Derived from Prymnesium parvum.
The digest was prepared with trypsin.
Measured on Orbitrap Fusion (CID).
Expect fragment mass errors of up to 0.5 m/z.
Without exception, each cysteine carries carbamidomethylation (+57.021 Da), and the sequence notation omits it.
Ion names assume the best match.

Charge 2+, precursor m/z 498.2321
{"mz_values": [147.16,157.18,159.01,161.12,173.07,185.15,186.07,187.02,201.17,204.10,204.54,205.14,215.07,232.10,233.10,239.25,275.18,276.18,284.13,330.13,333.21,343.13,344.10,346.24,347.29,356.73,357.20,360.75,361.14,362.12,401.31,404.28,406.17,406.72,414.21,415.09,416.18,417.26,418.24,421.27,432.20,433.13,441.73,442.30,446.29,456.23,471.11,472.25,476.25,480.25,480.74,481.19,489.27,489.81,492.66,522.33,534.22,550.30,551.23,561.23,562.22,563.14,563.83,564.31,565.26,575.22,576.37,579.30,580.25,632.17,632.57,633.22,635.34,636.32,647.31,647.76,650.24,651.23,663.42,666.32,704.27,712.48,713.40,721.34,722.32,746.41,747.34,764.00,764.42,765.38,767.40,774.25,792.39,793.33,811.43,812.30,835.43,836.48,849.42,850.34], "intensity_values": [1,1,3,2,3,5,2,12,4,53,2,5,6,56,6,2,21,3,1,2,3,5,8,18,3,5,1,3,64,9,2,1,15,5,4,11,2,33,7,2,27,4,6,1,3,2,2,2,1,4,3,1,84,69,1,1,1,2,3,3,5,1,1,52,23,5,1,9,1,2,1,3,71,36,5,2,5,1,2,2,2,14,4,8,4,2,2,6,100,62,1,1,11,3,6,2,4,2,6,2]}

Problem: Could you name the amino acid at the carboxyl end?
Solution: Lysine [K].

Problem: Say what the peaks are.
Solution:
764.42  y8
489.27  prec-H2O++
635.34  y7
361.14  b3
765.38  y8 isotope
232.10  b2
204.10  a2 or y2
564.31  y6
636.32  y7 isotope
417.26  y5
432.20  b4
565.26  y6 isotope
275.18  y3
346.24  y4
792.39  b8
579.30  b5
362.12  b3 isotope
721.34  b7
849.42  b9
650.24  b6
343.13  b3-H2O
722.32  b7 isotope
433.13  b4 isotope
835.43  y9
414.21  b4-H2O
333.21  a3
793.33  b8 isotope
551.23  a5
561.23  b5-H2O
746.41  y8-H2O
836.48  y9 isotope
850.34  b9 isotope
580.25  b5 isotope
651.23  b6 isotope

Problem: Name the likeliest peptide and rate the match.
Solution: CAEAFAAAGK 0.99

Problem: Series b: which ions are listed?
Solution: b2, b3, b4, b5, b6, b7, b8 and b9.

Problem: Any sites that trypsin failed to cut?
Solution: No.

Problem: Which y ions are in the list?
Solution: y3, y4, y5, y6, y7, y8 and y9.

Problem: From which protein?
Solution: Glycerol-3-phosphate dehydrogenase [NAD(+)] (AB1Y20_005393, A0AB34J407), residues 293 to 302.